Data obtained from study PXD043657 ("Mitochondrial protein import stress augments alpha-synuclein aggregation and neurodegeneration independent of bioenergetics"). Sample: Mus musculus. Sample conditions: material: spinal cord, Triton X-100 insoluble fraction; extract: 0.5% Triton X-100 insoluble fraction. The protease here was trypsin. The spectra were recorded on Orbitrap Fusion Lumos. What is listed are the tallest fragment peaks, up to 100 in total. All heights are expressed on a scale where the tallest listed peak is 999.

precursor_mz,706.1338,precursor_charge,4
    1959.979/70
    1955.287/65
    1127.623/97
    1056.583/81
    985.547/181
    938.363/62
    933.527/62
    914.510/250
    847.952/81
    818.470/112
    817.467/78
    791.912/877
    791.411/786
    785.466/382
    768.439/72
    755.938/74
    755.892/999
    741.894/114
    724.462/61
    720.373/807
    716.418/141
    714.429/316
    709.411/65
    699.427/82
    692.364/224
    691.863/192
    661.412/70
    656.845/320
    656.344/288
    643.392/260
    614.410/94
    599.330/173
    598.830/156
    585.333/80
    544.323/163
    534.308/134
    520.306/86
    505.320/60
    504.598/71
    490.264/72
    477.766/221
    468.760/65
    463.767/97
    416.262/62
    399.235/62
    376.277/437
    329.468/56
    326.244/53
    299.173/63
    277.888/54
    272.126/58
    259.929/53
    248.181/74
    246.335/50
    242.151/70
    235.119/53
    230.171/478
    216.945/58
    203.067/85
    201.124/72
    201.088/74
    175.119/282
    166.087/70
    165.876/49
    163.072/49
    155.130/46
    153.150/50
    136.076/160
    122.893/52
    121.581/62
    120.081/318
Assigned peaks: 175.119 (y1 +R), 416.262 (y3 +QL), 544.323 (y4 +Q), 643.392 (y5 +V), 714.429 (y6 +A), 785.466 (y7 +A), 914.510 (y8 +E), 985.547 (y9 +A), 1056.583 (y10 +A), 1127.623 (y11 +A), 716.418 (b5), 817.467 (b6 +T), 477.766 (b7²⁺ +H), 534.308 (b8²⁺ +L), 598.830 (b9²⁺ +E), 656.344 (b10²⁺ +D), 691.863 (b11²⁺ +A), 720.373 (b12²⁺ +G), 755.892 (b13²⁺ +A), 791.411 (b14²⁺ +A), 847.952 (b15²⁺ +I), 399.235 (y3-NH3), 768.439 (y7-NH3), 468.760 (b7-H2O²⁺), 201.088 (int. AE), 242.151 (int. QL), 272.126 (int. AAE), 299.173 (int. VAQ), 230.171 (intact tag), 599.330 (b9²⁺ iso1), 656.845 (b10²⁺ iso1), 692.364 (b11²⁺ iso1), 791.912 (b14²⁺ iso1)
Candidate sequences:
1) [+229.1629]-TSVAQTHLEDAGAAIAAAEAAVQQLR	99%
Modifications: a TMT 6/10/11-plex tag on the N-terminus
Calculated monoisotopic mass: 2820.4933 Da
Error: +4.5 ppm
Explained intensity: 72%
Taxon: Mus musculus
Stretches of unproven order: T1-Q5, Q24-L25